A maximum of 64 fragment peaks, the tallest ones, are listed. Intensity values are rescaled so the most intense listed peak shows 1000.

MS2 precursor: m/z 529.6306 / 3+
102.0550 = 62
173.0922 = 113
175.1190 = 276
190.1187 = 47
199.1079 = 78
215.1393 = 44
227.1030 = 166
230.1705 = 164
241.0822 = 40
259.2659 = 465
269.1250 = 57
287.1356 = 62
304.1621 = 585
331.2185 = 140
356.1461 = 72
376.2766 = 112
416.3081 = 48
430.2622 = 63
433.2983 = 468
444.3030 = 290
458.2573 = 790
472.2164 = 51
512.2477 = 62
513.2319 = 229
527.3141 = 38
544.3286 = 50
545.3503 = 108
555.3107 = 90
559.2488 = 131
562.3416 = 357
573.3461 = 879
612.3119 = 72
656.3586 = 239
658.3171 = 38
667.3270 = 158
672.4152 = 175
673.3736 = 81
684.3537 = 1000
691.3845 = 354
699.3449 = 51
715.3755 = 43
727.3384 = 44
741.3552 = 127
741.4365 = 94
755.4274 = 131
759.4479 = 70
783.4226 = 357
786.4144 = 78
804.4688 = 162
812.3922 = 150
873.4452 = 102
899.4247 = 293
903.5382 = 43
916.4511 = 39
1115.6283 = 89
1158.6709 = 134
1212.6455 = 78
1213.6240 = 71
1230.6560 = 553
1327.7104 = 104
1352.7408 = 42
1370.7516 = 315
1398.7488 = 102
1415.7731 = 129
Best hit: [+229.1629]-GGNPEVIEEGK[+229.1629]
P(correct): 99%
Mods: a TMT 6/10/11-plex tag on the N-terminus and a TMT 6/10/11-plex tag on K11
Chemical formula: C63[13C]8H117N15[15N]2O23
Calculated mass: 1585.8717 Da
Protein match: Spore coat protein SA (cotSA, P46915)
Organism: Bacillus subtilis
Measured neutral mass: 1585.870 Da
Residues whose order the peaks leave open: G1-N3
Peak labels: 684.35 b(5), 458.26 b(3), 433.30 y(2), 783.42 b(6), 562.34 y(3), 691.38 y(4), 656.36 a(5), 230.17 intact tag, 804.47 y(5), 667.33 b(5)-NH3, 755.43 a(6), 376.28 y(1), 555.31 b(4), 673.37 y(4)-H2O, 430.26 a(3), 102.06 imm. E, 269.13 int GNP, 544.33 y(3)-H2O, 903.54 y(6), 527.31 a(4)

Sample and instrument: The sample originates from Bacillus subtilis PY79. Sample conditions: strain: PY79; material: mature spores; extract: high pH reversed-phase peptide fraction; fraction: 1. The proteins underwent trypsin digestion. Mass spectrometer used: Orbitrap Fusion.